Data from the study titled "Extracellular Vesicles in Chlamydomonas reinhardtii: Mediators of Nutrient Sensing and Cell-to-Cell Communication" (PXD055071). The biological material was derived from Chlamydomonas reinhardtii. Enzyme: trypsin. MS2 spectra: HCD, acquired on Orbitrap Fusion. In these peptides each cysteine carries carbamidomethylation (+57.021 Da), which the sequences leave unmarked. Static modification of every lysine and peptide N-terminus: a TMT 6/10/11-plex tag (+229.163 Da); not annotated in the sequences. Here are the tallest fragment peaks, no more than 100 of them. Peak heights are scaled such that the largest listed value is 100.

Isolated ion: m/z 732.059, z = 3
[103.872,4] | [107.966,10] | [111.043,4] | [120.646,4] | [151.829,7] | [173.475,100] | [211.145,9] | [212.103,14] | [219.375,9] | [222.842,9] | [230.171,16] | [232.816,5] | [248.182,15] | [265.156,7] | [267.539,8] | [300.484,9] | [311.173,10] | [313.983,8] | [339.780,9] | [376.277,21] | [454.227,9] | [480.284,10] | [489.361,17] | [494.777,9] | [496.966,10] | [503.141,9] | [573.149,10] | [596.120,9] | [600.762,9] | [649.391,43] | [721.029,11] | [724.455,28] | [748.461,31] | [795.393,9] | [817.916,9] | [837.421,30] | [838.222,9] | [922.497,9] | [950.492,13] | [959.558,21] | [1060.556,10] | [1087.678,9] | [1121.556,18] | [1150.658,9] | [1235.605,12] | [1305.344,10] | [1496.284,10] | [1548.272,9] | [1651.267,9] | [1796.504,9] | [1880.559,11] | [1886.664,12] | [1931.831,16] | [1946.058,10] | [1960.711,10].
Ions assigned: 376.277 is y1 +K | 489.361 is y2 +L | 649.391 is y3 +C | 748.461 is y4 +V | 959.558 is y6 +PN | 480.284 is y6++ | 837.421 is b6 | 950.492 is b7 +I | 1121.556 is b9 +GN | 1235.605 is b10 +N | 311.173 is internal-PNV | 230.171 is tag ion
Matches:
1. YGLGCGIGNNPNVCLK - 0.99
Elemental formula: C89[13C]8H158N24[15N]2O27S2; Bond coverage: 8 of 15